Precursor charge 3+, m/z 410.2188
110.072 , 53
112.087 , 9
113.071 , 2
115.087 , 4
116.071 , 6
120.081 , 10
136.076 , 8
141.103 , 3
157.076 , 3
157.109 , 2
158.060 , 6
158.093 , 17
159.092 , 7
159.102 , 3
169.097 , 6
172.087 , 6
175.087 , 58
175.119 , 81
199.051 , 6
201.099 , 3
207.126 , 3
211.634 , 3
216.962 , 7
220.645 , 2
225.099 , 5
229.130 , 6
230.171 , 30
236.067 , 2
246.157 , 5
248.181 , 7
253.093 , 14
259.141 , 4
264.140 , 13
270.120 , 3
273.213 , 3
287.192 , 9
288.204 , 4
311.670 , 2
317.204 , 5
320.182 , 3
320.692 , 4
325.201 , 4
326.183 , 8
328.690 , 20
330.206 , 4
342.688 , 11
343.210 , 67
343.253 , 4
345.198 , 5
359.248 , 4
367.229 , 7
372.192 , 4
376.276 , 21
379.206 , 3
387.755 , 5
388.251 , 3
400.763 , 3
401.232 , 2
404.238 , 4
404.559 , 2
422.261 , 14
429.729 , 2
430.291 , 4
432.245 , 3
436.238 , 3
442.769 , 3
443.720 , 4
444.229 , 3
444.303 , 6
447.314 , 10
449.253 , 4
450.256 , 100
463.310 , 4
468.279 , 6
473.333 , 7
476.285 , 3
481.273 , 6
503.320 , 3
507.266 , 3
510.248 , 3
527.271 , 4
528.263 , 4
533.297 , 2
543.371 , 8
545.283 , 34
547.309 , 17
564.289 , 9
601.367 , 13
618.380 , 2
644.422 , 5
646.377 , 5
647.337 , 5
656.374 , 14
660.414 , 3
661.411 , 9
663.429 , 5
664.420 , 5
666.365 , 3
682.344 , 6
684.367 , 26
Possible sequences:
  [+229.1629]-GYPHW[+15.9949]PAR [0.90]
Molecular formula: C55[13C]4H82N15[15N]O13
Calculated monoisotopic mass: 1227.6352 Da
Share of listed intensity explained: 56%
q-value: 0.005
Observed mass: 1227.635 Da
Residues the ladder does not order: none
Matched peaks: 110.072 Imm-H, 112.087 Imm-R-NH3, 136.076 Imm-Y, 141.103 PA-CO internal, 157.109 y1-H2O, 158.093 y1-NH3, 159.092 Imm-W, 169.097 PA internal, 175.119 y1, 229.130 y2-NH3, 230.171 cleaved tag, 246.157 y2, 287.192 b1, 325.201 y3-H2O, 326.183 y3-NH3, 342.688 b4^2, 343.210 y3, 422.261 a2, 432.245 b2-H2O, 443.720 b5^2, 450.256 b2, 527.271 y4-H2O, 545.283 y4, 547.309 b3, 656.374 a4, 682.344 y5, 684.367 b4

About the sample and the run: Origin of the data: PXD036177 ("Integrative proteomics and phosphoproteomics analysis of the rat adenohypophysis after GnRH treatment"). Sample origin: Rattus norvegicus. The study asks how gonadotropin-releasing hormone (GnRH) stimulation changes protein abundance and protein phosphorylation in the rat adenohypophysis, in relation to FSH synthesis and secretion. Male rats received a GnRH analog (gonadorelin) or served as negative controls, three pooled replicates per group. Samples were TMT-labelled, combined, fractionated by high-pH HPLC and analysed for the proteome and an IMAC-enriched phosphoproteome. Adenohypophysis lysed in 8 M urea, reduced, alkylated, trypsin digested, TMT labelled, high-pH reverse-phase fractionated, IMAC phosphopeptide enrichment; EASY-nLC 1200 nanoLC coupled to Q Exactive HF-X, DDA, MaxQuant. Recorded for this sample: material: adenohypophysis; multiplexed conditions: negative control and GnRH (gonadorelin) treated. The peptides result from digestion with trypsin. Fragmentation by HCD.